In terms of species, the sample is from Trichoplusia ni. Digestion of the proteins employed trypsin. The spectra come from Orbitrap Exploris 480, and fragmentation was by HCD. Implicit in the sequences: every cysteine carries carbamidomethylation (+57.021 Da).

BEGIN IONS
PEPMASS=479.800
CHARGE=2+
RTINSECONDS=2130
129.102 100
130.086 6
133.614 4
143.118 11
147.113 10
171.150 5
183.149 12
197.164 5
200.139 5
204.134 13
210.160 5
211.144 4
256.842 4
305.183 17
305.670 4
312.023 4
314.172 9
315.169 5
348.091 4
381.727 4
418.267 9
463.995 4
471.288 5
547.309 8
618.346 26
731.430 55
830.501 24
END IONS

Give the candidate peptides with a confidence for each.
- KVIAELTGK (very high, 99%)

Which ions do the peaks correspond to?
| m/z | ion |
|---|---|
| 147.11 | y1+ |
| 204.13 | y2+ |
| 305.18 | y3+ |
| 418.27 | y4+ |
| 547.31 | y5+ |
| 618.35 | y6+ |
| 731.43 | y7+ |
| 830.50 | y8+ |
| 129.10 | y1-H2O+ |
| 130.09 | y1-NH3+ |
| 210.16 | b2-H2O+ |
| 211.14 | b2-NH3+ |
| 471.29 | parent-NH3++ |
| 314.17 | internal-IAE |

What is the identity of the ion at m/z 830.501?
m/z 830.501 represents y8+, namely the last 8 residues (VIAELTGK), charge 1+.